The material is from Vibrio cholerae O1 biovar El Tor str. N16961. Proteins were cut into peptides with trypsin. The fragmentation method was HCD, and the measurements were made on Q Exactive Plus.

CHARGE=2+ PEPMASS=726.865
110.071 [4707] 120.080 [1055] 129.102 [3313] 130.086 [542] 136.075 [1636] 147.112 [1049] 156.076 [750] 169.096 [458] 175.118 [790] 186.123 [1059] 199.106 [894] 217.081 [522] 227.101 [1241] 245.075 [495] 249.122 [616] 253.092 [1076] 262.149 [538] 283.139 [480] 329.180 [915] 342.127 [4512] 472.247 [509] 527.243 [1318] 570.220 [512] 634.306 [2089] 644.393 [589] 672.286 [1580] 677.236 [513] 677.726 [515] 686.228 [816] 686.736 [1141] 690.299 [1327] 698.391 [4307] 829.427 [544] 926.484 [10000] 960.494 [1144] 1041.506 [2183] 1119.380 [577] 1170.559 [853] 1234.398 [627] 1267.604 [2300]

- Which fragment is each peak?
  175.118: y1 | 698.391: y6 | 829.427: y7 | 926.484: y8 | 1041.506: y9 | 1170.559: y10 | 1267.604: y11 | 634.306: y11(2+) | 186.123: b2 | 527.243: b5 | 169.096: b2-NH3 | 199.106: internal PE-CO | 217.081: internal ED-CO | 227.101: internal PE | 245.075: internal ED | 342.127: internal PED | 570.220: internal PEDPM

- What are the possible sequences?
  GKPEDPMPQAVQR
Conf.: 0.99

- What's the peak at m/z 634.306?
  m/z 634.306 is assigned as y11(2+), that is, the last 11 residues (PEDPMPQAVQR), charge 2+.

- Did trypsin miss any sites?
  The peptide contains none.

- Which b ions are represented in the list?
  b2 and b5.

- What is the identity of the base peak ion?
  m/z 926.484 represents y8, namely the last 8 residues (PMPQAVQR), charge 1+.